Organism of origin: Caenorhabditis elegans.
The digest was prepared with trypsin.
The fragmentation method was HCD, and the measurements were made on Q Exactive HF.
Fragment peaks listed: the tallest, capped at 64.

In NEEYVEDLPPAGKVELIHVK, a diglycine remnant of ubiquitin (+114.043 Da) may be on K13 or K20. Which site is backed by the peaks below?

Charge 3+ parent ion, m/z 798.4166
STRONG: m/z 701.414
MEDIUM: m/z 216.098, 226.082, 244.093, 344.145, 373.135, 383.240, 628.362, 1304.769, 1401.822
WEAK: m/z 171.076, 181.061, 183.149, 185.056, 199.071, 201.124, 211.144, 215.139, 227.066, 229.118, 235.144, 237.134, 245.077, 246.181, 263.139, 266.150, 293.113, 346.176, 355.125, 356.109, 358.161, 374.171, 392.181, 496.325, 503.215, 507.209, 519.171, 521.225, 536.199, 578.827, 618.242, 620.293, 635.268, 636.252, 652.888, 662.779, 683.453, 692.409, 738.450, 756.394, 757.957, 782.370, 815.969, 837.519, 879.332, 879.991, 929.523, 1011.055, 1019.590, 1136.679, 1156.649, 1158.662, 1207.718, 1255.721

Position of the modification: K13. Written out: NEEYVEDLPPAGK[GG]VELIHVK. K13 fits y3+ at 383.240, y6+ at 738.450 and y7+ at 837.519; the alternative, K20, fails to.

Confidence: 99%
Explained peaks:
y2+: 246.18
y3+: 383.24
y4+: 496.33
y6+: 738.45
y7+: 837.52
y9+: 1136.68
y10+: 1207.72
y11+: 1304.77
y11++: 652.89
y12+: 1401.82
y12++: 701.41
y13++: 757.96
y15++: 879.99
y16++: 929.52
y17++: 1011.06
b2+: 244.09
b3+: 373.14
b4+: 536.20
b5+: 635.27
b7+: 879.33
y12-H2O++: 692.41
b2-H2O+: 226.08
b2-NH3+: 227.07
b3-H2O+: 355.13
b3-NH3+: 356.11
b4-NH3+: 519.17
b5-NH3+: 618.24
a2+: 216.10
LP-CO internal: 183.15
VE-CO internal: 201.12
LP internal: 211.14
VE internal: 229.12
YV-CO internal: 235.14
HV internal: 237.13
ED internal: 245.08
YV internal: 263.14
PPA internal: 266.15
EY internal: 293.11
VED internal: 344.15
EDL internal: 358.16
EYV-H2O internal: 374.17
EYV internal: 392.18
YVED internal: 507.21
EEYV internal: 521.23